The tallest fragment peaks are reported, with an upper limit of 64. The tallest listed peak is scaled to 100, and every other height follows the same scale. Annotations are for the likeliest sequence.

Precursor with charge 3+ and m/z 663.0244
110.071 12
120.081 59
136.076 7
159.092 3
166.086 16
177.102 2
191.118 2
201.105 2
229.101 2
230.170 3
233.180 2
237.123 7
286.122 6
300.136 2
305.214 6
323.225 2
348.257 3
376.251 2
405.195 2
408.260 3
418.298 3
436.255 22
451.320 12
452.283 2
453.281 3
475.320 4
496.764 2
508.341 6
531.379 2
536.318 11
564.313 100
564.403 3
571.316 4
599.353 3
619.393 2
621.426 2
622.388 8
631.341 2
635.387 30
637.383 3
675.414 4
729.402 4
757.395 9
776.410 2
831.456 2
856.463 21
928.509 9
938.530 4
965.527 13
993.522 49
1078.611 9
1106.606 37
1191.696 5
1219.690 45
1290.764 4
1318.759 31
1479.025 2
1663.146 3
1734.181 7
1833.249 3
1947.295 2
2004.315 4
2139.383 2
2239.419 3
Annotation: 110.071 [imm(H)], 120.081 [imm(F)], 159.092 [imm(W)], 166.086 [y1], 201.105 [int(PM-CO)], 229.101 [int(PM)], 237.123 [y2], 286.122 [int(PMG)], 305.214 [intact tag], 571.316 [b2], 729.402 [a3], 757.395 [b3], 856.463 [b4], 965.527 [a5], 993.522 [b5], 1078.611 [a6], 1106.606 [b6], 1191.696 [a7], 1219.690 [b7], 1290.764 [a8], 1318.759 [b8]
Peptide: [TMTpro]-EHWVHILVPMGFAF
Certainty: 99%
Also possible: -
Elemental formula: C91[13C]7H140N20[15N]2O20S | Error: +0.2 ppm | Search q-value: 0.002 | Protein match: NADH dehydrogenase [ubiquinone] 1 beta subcomplex subunit 1 (Ndufb1, P0DN35) | Species: Rattus norvegicus | Measured neutral mass: 1986.051 Da | Cleavage: one end was not made by the enzyme

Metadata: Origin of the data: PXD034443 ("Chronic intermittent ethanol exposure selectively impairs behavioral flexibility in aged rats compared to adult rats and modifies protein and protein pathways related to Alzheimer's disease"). The sample is from Rattus norvegicus. Conditions of this sample: material: hippocampus; time: aged (70 weeks old at start); tmt mix: ethanol gavage and water gavage rats; fraction: 21. Protein digestion was performed with trypsin. The data come from Q Exactive HF.